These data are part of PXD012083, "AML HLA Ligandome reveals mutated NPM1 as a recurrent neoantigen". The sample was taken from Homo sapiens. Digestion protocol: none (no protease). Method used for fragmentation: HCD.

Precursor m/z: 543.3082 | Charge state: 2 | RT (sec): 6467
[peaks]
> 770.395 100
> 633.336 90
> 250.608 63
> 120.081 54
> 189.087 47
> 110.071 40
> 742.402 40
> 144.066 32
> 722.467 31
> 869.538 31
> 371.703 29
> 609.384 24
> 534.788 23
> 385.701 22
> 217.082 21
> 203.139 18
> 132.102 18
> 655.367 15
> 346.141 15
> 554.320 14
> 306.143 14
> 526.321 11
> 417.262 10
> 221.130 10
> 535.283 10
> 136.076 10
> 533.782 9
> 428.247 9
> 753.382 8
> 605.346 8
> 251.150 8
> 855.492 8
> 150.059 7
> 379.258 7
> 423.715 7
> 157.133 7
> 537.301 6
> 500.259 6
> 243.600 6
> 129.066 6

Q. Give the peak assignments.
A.
y(1) +L	132.102
y(2) +A	203.139
y(5) +RHI	609.384
y(6) +I	722.467
y(7) +F	869.538
b(2) +DT	217.082
b(5) +FIR	633.336
b(6) +H	770.395
b(6)^2	385.701
b(3)-H2O	346.141
a(2)	189.087
a(6)	742.402
internal HI	251.150
internal FIR	417.262
internal FIRH	554.320
immonium H	110.071
immonium F	120.081

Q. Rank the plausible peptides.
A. {"DTFIRHIAL": 0.99}

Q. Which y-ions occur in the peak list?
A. y1, y2, y5, y6 and y7.

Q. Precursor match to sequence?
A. Calculated m/z: 543.3087; error: -1.0 ppm.

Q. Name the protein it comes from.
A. Putative neutrophil cytosol factor 1B (NCF1B, A6NI72), residues 3 to 11 (other genes whose proteins hold it: 1).

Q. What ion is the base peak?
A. m/z 770.395 is labelled b(6), which refers to the first 6 residues (DTFIRH), charge 1+.